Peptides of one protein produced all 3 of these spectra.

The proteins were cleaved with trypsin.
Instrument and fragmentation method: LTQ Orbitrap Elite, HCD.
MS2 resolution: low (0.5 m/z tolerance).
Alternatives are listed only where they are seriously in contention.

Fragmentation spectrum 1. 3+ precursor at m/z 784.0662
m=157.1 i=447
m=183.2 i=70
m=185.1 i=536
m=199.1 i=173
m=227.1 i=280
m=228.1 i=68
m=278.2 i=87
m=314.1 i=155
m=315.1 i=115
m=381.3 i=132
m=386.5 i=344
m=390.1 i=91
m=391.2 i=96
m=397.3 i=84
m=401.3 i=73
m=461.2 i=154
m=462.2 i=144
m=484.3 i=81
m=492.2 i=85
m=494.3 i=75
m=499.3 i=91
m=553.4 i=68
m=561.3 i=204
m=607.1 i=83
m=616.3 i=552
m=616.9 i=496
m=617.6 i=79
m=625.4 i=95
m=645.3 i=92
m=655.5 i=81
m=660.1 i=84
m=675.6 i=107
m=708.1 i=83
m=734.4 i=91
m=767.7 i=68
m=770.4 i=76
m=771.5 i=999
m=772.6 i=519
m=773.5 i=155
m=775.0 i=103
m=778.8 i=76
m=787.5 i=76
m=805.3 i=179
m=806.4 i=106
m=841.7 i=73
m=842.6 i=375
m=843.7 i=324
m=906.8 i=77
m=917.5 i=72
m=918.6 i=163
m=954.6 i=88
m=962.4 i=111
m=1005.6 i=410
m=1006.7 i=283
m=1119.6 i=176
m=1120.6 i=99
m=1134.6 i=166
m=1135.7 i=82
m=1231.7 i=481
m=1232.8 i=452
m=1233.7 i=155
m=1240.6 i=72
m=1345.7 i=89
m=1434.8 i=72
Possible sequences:
1. ALESTSTDINSPEYAPIVALMK	near certain, 99%
Peak identities:
157.1,a2
185.1,b2
278.2,y2
314.1,b3
386.5,y7^2+
391.2,y3
401.3,b4
484.3,b5-H2O
561.3,y5
616.3,y11^2+
660.1,y12^2+
708.1,y13-H2O^2+
771.5,y7
772.6,y7 iso1
787.5,b8-H2O
805.3,b8
806.4,b8 iso1
842.6,y8
918.6,b9
1005.6,y9
1006.7,y9 iso1
1119.6,b11
1120.6,b11 iso1
1134.6,y10
1135.7,y10 iso1
1231.7,y11
1232.8,y11 iso1
1345.7,b13

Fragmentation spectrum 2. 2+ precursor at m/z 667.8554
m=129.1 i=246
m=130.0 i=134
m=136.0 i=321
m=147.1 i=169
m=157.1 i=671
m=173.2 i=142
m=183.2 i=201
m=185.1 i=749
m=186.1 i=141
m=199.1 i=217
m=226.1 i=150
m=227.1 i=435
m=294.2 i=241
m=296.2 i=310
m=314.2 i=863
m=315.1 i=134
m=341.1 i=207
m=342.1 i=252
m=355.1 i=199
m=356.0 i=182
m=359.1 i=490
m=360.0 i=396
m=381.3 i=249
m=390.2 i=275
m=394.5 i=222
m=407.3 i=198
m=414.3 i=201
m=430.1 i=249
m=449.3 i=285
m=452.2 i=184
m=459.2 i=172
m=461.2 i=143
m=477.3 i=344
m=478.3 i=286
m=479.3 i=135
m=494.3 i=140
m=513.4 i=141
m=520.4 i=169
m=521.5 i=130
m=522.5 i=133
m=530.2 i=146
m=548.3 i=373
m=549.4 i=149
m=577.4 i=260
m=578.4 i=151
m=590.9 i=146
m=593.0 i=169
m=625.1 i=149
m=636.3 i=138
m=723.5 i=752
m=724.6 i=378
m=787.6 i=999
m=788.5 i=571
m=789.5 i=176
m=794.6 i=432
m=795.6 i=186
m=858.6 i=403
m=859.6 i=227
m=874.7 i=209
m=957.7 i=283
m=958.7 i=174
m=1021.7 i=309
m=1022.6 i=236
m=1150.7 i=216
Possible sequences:
1. SPEYAPIVALM[Oxidation]K	near certain, 99%
Peak identities:
129.1,y1-H2O
136.0,Y immonium
147.1,y1
157.1,a2
185.1,b2
294.2,y2
296.2,b3-H2O
314.2,b3
390.2,y3-NH3
394.5,y7^2+
407.3,y3
449.3,a4
459.2,b4-H2O
477.3,b4
520.4,a5
530.2,b5-H2O
548.3,b5
549.4,b5 iso1
577.4,y5
787.6,y7
788.5,y7 iso1
858.6,y8
859.6,y8 iso1
1021.7,y9
1022.6,y9 iso1
1150.7,y10

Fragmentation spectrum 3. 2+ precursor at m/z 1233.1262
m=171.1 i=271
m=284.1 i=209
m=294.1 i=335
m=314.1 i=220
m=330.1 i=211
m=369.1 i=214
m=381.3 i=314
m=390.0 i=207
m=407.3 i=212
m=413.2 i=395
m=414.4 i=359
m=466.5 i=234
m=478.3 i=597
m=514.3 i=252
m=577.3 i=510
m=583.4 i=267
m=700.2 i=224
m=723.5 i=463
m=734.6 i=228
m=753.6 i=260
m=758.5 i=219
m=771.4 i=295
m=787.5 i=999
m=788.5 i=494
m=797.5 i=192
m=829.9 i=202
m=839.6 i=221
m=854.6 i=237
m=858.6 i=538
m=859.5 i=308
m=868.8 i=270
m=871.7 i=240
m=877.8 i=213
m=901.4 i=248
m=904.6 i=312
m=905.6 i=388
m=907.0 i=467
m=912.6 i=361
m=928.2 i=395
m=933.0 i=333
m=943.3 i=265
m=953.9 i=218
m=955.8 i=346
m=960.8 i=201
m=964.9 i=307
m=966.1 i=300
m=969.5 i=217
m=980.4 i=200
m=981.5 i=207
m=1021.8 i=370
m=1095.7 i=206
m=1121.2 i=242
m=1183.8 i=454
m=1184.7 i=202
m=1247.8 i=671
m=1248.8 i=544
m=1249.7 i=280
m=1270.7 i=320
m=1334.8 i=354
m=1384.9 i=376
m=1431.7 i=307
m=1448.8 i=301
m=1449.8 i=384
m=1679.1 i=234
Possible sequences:
1. VALESTSTDINSPEYAPIVALM[Oxidation]K	near certain, 99%
Peak identities:
171.1,b2
284.1,b3
294.1,y2
407.3,y3
413.2,b4
478.3,y4
577.3,y5
583.4,b6-H2O
771.4,b8-H2O
787.5,y7
788.5,y7 iso1
858.6,y8
859.5,y8 iso1
904.6,b9
933.0,y17^2+
1021.8,y9
1183.8,y22^2+
1247.8,y11
1248.8,y11 iso1
1334.8,y12
1448.8,y13
1679.1,b16

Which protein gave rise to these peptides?
Elongation factor Tu (tuf, B8I5N8, Ruminiclostridium cellulolyticum).

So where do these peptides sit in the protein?
VALESTSTDINSPEYAPIVALMK (177-199), ALESTSTDINSPEYAPIVALMK (178-199), SPEYAPIVALMK (188-199).

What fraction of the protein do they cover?
6% of the sequence (23 out of 400 residues).